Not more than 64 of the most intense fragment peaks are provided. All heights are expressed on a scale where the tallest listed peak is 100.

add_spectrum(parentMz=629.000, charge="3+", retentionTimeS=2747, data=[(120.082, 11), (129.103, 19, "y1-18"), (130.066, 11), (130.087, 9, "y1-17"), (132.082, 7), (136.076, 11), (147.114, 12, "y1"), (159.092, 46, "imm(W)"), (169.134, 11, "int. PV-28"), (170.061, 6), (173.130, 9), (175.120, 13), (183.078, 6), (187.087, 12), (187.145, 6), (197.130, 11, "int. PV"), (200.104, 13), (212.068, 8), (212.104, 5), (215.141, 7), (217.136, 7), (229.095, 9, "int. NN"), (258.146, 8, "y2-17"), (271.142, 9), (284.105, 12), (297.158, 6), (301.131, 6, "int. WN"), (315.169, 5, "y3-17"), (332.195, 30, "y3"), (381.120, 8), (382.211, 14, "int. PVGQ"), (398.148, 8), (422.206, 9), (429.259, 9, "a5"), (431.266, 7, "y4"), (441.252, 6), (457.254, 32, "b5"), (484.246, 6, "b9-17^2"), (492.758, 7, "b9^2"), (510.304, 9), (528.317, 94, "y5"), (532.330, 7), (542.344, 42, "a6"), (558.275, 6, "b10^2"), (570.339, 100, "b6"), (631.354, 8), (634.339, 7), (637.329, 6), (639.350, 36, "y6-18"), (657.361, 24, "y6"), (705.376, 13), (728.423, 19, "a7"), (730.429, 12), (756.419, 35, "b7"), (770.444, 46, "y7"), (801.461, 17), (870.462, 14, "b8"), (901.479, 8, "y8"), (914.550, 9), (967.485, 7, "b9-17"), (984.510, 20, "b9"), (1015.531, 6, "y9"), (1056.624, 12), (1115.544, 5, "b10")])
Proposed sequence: RAASALWNNMLEPVGQK, probability 0.99
Protein: Phospholipase B1, membrane-associated (PLB1, Q6P1J6); Organism: Homo sapiens; Order taken from the database: R1-A5, G15-Q16

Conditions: Taxonomy: Homo sapiens. Tandem mass spectra were obtained by HCD.